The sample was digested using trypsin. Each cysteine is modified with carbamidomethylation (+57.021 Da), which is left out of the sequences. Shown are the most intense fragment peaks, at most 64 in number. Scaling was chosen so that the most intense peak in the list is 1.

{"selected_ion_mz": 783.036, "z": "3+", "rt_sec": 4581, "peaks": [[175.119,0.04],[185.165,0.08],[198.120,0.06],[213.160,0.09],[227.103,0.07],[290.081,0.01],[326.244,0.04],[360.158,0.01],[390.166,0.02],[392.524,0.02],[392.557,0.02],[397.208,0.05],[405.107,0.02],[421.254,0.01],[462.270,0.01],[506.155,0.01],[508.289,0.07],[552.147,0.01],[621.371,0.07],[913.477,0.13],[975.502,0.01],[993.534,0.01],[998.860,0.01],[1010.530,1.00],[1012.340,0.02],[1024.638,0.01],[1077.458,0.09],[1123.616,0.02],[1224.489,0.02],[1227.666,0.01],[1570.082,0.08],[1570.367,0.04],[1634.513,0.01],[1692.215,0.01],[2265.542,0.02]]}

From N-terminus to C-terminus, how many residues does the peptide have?
A total of 19 residues.

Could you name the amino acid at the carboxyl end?
R = arginine.

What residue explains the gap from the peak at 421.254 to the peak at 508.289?
A difference of 87.035 is observed; it matches serine (S), residue mass 87.032.

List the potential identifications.
VLIMDTCEDM(+15.99)IPEYLSFVR
Est. probability: 90%
Runners-up: VLIM(+15.99)DTCEDMIPEYLSFVR 5%

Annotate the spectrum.
* 175.119 = y1
* 185.165 = a2
* 213.160 = b2
* 227.103 = internal PE
* 290.081 = internal CE
* 326.244 = b3
* 360.158 = internal IMD
* 390.166 = internal PEY
* 405.107 = internal CED
* 421.254 = y3
* 506.155 = internal DTCE
* 508.289 = y4
* 552.147 = internal CEDM(+15.99)
* 621.371 = y5
* 913.477 = y7
* 1010.530 = y8
* 1077.458 = b9
* 1123.616 = y9
* 1224.489 = b10

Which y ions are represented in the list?
y1, y3, y4, y5, y7, y8 and y9.

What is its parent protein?
Putative heat shock protein (A0A3Q0KHG3), residues 355 to 373; it is shared, with other genes numbering 1.